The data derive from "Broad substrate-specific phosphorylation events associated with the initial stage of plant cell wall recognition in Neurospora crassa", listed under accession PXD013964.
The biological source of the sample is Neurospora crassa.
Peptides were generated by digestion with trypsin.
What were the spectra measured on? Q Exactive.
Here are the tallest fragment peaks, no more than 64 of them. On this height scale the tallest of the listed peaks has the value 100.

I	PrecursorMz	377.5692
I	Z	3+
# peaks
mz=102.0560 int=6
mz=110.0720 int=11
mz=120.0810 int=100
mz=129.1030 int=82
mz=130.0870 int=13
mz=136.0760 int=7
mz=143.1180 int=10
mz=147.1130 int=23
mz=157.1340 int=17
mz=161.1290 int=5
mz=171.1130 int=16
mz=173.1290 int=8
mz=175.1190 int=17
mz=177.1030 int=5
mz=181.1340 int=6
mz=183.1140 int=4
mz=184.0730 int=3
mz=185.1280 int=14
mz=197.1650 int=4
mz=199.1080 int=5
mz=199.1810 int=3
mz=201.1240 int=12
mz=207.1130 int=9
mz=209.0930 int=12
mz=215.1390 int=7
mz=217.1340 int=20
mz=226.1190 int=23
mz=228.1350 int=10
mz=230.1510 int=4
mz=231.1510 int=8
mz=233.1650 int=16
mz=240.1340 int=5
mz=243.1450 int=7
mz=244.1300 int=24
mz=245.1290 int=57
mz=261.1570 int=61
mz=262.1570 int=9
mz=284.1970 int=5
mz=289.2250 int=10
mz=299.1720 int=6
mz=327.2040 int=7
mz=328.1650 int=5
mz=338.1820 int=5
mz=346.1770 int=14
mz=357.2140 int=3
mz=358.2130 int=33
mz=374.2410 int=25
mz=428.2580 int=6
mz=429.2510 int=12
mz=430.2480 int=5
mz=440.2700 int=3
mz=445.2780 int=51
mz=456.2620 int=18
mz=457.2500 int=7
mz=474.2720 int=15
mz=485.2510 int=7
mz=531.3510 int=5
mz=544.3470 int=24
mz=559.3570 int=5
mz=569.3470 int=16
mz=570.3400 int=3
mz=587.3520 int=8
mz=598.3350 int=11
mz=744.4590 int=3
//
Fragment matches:
m/z 147.1130: y_1 +K
m/z 261.1570: y_2 +N
m/z 374.2410: y_3 +L
m/z 445.2780: y_4 +A
m/z 544.3470: y_5 +V
m/z 230.1510: b_2 +KT
m/z 327.2040: b_3 +P
m/z 474.2720: b_4 +F
m/z 587.3520: b_5 +I
m/z 129.1030: y_1-H2O
m/z 130.0870: y_1-NH3
m/z 243.1450: y_2-H2O
m/z 244.1300: y_2-NH3
m/z 357.2140: y_3-NH3
m/z 456.2620: b_4-H2O
m/z 457.2500: b_4-NH3
m/z 569.3470: b_5-H2O
m/z 143.1180: int(VA-CO)
m/z 157.1340: int(AL-CO)
m/z 171.1130: int(VA)
m/z 185.1280: int(AL)
m/z 199.1080: int(TP)
m/z 217.1340: int(PF-CO)
m/z 228.1350: int(LN)
m/z 245.1290: int(PF)
m/z 284.1970: int(IVA)
m/z 299.1720: int(ALN)
m/z 328.1650: int(TPF-H2O)
m/z 346.1770: int(TPF)
m/z 358.2130: int(PFI)
m/z 120.0810: imm(F)
ID: KTPFIVALNK (prob. 99%)
PTMs: none
Molecular formula: C54H91N13O13
Calculated monoisotopic mass: 1129.6859 Da
Share of listed intensity explained: 74%
Bond coverage: 8 of 9
Organism: Neurospora crassa